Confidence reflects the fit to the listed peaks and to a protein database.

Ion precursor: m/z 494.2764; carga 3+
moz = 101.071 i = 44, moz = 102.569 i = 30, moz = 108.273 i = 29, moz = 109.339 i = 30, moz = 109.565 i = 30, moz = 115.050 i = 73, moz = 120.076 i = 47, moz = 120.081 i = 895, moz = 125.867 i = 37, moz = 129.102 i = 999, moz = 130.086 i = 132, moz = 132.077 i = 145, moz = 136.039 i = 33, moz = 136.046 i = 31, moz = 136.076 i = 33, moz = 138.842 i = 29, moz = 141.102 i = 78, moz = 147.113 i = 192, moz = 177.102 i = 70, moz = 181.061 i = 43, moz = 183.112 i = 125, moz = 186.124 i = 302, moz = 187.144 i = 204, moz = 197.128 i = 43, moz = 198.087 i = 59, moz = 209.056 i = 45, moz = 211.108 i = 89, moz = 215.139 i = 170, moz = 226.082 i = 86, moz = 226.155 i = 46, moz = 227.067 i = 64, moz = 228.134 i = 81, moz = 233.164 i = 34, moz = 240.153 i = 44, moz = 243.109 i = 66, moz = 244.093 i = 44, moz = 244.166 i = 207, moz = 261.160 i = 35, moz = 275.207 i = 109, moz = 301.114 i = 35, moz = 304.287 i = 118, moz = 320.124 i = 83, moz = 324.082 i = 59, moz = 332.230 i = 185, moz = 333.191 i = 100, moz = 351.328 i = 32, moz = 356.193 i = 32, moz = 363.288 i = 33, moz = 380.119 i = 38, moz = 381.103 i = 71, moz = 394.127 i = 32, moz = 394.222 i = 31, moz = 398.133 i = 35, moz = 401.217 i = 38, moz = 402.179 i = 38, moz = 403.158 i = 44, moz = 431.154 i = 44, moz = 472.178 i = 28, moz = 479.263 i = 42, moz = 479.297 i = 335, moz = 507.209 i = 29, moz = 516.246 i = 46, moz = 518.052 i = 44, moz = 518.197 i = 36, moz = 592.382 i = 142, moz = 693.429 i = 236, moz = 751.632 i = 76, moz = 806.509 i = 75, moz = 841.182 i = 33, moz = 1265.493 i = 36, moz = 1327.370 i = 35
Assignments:
y(1) +K: 147.113
y(2) +K: 275.207
y(3) +G: 332.230
y(4) +F: 479.297
y(4)(2+): 240.153
y(5) +L: 592.382
y(6) +T: 693.429
y(7) +L: 806.509
b(2) +IN: 228.134
b(3) +Q: 356.193
y(1)-H2O: 129.102
y(1)-NH3: 130.086
b(2)-NH3: 211.108
internal QDG: 301.114
internal DGF: 320.124
internal FGK: 333.191
imm Q: 101.071
imm F: 120.081
Sequence: INQDGFLTLFGKK
Match confidence: 0.99
Mods: none
Chemical formula: C69H109N17O19
Calculated mass: 1479.8086 Da
Mass error: -0.8 ppm
Explained intensity: 54%
Cleavages seen: 9 of 12
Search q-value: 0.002
Neutral mass: 1479.807 Da
Specificity: one end was not made by the enzyme
Order taken from the database: I1-N2, D4-F6

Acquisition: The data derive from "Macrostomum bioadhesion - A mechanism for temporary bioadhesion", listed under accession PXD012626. The material is from Macrostomum lignano. The sample: strain: DV1. The enzyme used for digestion was trypsin. The mass spectrometer used was Q Exactive, with HCD as the fragmentation method.